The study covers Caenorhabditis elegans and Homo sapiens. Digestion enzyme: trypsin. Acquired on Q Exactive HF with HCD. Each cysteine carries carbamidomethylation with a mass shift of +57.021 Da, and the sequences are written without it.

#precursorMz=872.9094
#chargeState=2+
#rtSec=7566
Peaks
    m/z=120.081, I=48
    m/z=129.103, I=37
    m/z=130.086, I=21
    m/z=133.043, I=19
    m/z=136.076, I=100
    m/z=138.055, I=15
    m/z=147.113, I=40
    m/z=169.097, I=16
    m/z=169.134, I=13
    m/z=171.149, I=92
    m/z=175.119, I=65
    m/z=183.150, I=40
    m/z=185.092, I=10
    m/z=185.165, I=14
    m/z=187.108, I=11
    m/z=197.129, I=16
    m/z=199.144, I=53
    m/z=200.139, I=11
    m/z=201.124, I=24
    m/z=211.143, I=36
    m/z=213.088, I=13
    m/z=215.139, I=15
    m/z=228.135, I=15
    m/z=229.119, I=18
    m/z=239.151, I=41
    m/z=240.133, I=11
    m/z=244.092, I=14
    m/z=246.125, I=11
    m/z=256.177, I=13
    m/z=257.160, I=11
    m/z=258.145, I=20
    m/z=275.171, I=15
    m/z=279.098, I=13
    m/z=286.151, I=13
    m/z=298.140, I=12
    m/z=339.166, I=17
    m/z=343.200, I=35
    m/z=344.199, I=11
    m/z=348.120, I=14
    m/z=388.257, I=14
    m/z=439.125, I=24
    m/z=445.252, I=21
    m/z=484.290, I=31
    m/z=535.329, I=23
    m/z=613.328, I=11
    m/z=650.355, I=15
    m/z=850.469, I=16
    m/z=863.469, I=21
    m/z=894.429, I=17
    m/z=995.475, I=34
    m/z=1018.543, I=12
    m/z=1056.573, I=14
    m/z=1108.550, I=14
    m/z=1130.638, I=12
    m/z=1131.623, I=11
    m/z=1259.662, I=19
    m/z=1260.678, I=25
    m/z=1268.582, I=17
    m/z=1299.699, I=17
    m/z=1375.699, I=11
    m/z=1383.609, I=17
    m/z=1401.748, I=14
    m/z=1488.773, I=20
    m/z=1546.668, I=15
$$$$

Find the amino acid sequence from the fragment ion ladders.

For precursor m/z 872.9094 and charge 2+: neutral mass 1743.804 Da.

y series, read from the C-terminus, beginning at water plus a proton (19.018):
y1 147.113: +128.095 = K
y2 275.171: +128.058 = Q
y3 388.257: +113.086 = L/I
y4 535.329: +147.072 = F
y5 650.355: +115.026 = D
y7 894.429: +244.074 = a gap that fits D + E, or M(+15.99) + P (order open)
y8 995.475: +101.046 = T
y9 1108.550: +113.075 = L/I
y10 1268.582: +160.032 = C(+57.02)
y11 1383.609: +115.027 = D
y12 1546.668: +163.059 = Y
Gap from the last y ion to MH+: 198.14 = a mass that would fit V + V

Reading, N- to C-terminus: <198.14>YDCLT<244.074>DFLQK (unresolved stretches are given as masses). Mass does not tell L from I, so L stands for either.

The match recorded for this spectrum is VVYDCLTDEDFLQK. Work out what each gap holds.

Gap 198.14 -> VV (198.137)
Gap 244.074 -> DE (244.070)
Total: 1743.803 Da calculated, 1743.804 Da from the precursor.

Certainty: confident
Fragment matches: 120.081 (imm. F) | 129.103 (y1-H2O) | 130.086 (y1-NH3) | 133.043 (imm. C(cam)) | 136.076 (imm. Y) | 147.113 (y1) | 171.149 (a2) | 199.144 (b2) | 257.160 (y2-H2O) | 258.145 (y2-NH3) | 275.171 (y2) | 344.199 (b3-H2O) | 388.257 (y3) | 439.125 (YDC internal) | 535.329 (y4) | 650.355 (y5) | 894.429 (y7) | 995.475 (y8) | 1108.550 (y9) | 1268.582 (y10) | 1383.609 (y11) | 1546.668 (y12)